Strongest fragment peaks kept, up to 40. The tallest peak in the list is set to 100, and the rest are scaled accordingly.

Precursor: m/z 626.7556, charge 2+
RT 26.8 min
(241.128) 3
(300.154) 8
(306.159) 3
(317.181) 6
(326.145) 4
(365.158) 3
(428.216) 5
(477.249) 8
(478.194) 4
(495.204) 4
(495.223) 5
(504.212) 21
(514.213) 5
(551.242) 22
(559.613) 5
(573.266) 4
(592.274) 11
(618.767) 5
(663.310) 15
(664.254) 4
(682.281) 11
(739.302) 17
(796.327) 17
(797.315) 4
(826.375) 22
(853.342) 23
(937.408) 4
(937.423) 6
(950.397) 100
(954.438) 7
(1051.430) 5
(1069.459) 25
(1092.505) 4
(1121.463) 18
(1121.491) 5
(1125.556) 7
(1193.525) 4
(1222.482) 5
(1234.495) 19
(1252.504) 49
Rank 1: MGGGPGGGMGGMMR, 99%
Mods: none
Formula: C47H81N17O15S4
Monoisotopic mass: 1251.4981 Da
Intensity explained: 57%
Cleavages seen: 9 of 13
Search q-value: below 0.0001
From protein: TonB-dependent outer membrane receptor (CCNA_02106, A0A0H3C874)
Residues the ladder does not order: G10-M12, M13-R14
Ion assignments: [(306.159, "y2"), (504.212, "y11 2+"), (551.242, "y5"), (682.281, "y6"), (739.302, "y7"), (796.327, "y8"), (853.342, "y9"), (950.397, "y10"), (1121.463, "y13"), (1252.504, "p")]
Further peaks fit a co-eluting peptide: ALDQYADAMQK [z=2] - b3 300.154, b4 428.216, y4 477.249, y5 592.274, y6 663.310, y7 826.375, y8 954.438, y9 1069.459

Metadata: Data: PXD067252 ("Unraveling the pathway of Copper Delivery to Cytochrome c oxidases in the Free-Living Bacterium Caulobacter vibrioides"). Taxon: Caulobacter vibrioides NA1000. The sample was digested using trypsin. The measurements were made on timsTOF Pro.